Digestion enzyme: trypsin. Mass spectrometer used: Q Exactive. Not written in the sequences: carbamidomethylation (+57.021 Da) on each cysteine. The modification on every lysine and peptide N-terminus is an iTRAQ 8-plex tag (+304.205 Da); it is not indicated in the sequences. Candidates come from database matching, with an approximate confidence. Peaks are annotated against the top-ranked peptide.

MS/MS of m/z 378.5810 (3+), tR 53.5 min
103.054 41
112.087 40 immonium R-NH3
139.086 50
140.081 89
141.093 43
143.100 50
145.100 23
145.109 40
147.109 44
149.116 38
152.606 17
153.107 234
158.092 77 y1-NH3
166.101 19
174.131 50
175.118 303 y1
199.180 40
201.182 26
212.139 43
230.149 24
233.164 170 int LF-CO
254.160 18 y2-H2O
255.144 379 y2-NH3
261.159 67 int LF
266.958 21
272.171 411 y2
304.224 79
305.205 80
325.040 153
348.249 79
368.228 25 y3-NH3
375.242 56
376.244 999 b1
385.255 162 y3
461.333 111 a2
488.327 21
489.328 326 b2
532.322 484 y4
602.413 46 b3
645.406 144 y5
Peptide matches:
1. ALLFIPR, 0.98
Mods: only the fixed ones
Intensity explained: 73%
Bond coverage: 6 of 6
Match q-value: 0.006
Order not fixed by the main ion series: none